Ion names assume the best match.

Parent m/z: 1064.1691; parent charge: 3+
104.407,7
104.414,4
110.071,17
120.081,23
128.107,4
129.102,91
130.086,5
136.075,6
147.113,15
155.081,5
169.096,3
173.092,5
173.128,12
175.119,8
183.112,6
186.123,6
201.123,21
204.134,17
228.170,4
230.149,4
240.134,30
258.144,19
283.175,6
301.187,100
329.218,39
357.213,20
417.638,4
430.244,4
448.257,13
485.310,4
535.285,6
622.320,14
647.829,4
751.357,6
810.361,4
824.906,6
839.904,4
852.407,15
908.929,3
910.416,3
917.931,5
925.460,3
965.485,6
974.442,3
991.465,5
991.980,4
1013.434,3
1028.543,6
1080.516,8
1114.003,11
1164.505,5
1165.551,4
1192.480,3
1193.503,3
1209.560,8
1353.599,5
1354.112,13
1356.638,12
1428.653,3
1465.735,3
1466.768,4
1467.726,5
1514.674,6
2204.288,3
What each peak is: {"147.113": "y1 +K", "204.134": "y2 +G", "301.187": "y3 +P", "448.257": "y4 +F", "535.285": "y5 +S", "622.320": "y6 +S", "751.357": "y7 +E", "852.407": "y8 +T", "965.485": "y9 +I", "1080.516": "y10 +D", "1209.560": "y11 +E", "1356.638": "y12 +F", "1514.674": "y14 +SA", "1013.434": "y19++", "1353.599": "y25++", "201.123": "b2 +VT", "258.144": "b3 +G", "357.213": "b4 +V", "485.310": "b5 +K", "1028.543": "b10", "647.829": "b12++ +HE", "917.931": "b18++", "991.465": "b19++ +F", "129.102": "y1-H2O", "130.086": "y1-NH3", "186.123": "y2-H2O", "430.244": "y4-H2O", "183.112": "b2-H2O", "240.134": "b3-H2O", "283.175": "b6-NH3++", "908.929": "b18-H2O++", "173.128": "a2", "230.149": "a3", "329.218": "a4", "155.081": "internal PG", "228.170": "internal VK", "110.071": "immonium H", "120.081": "immonium F", "1354.112": "y25++ M+1"}
Matches: {"VTGVKPGFNQHEEN(-17.03)GVSAFEDITESSFPGK": 0.70}
Observed mass: 3189.485 Da

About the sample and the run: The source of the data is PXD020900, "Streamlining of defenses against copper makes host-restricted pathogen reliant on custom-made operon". The sample was taken from Bordetella bronchiseptica. The peptides result from digestion with trypsin. The instrument was Q Exactive.